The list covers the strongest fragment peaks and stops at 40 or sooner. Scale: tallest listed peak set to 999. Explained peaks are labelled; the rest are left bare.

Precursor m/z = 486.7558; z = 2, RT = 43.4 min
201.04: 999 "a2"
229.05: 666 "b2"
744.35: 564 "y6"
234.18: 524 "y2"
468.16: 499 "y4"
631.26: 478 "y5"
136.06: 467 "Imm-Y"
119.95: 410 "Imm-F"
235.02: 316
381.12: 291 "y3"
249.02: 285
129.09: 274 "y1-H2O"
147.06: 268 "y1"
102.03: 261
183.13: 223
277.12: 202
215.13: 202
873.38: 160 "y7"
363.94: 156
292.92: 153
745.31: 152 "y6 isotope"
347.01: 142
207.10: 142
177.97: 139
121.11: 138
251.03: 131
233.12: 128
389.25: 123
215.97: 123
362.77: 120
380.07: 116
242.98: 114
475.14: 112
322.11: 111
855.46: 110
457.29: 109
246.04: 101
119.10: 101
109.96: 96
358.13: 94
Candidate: VEIYSFSK (0.99)
Formula: C46H69N9O14
Matched intensity: 59%
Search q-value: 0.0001
Stretches of unproven order: none

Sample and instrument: The proteins were cleaved with trypsin. Precursors were fragmented using HCD. MS2 resolution: low (0.5 m/z tolerance).